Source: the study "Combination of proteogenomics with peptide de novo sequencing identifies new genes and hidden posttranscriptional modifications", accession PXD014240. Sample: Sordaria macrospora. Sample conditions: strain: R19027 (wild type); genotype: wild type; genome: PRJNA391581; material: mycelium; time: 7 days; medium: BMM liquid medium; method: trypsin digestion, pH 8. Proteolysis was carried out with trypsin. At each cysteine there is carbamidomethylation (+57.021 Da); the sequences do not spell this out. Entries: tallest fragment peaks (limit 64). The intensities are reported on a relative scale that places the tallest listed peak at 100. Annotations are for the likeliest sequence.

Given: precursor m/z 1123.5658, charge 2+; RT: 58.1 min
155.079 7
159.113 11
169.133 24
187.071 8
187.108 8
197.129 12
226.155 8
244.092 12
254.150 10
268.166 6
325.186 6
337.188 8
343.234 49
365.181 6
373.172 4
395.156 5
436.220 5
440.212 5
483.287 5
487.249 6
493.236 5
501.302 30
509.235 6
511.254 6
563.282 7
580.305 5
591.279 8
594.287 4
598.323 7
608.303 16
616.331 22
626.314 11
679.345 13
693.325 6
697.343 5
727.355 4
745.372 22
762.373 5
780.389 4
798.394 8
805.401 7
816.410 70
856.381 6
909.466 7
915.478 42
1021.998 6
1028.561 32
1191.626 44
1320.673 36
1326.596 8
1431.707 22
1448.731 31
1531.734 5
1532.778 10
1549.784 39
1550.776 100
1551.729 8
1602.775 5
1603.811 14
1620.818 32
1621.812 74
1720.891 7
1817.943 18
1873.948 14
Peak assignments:
  343.234 y3 +PVK
  501.302 y5 +GT
  616.331 y6 +D
  745.372 y7 +E
  816.410 y8 +A
  915.478 y9 +V
  1028.561 y10 +L
  1191.626 y11 +Y
  1320.673 y12 +E
  1448.731 y13 +Q
  1549.784 y14 +T
  1620.818 y15 +A
  1873.948 y18 +GPV
  187.108 b2 +SV
  373.172 b4 +GE
  626.314 b7 +GPV
  798.394 b9 +AT
  483.287 y5-H2O
  598.323 y6-H2O
  727.355 y7-H2O
  1431.707 y13-NH3
  1021.998 y20-NH3++
  509.235 b6-H2O
  608.303 b7-H2O
  679.345 b8-H2O
  780.389 b9-H2O
  159.113 a2
  169.133 int(PV-CO)
  187.071 int(GE)
  197.129 int(PV)
  244.092 int(GEG)
  254.150 int(GPV)
  268.166 int(PVA)
  325.186 int(GPVA)
Rank 1: SVGEGPVATQEYLVAEDGTPVK
How sure: confident, 99%
Runners-up: none found
Mods: none
Elemental formula: C98H156N24O36
Share of listed intensity explained: 64%
Backbone bonds with an ion: 14 of 21
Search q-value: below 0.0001
Protein match: Diphosphomevalonate decarboxylase (SMACR_03607, A0A8S8ZZ78)
Location: 370-391
Protein's organism: Sordaria macrospora
Measured neutral mass: 2245.117 Da
Peptide ends: one end was not made by the enzyme
Residues whose order the peaks leave open: S1-V2, G3-E4, G5-V7, G18-T19, P20-K22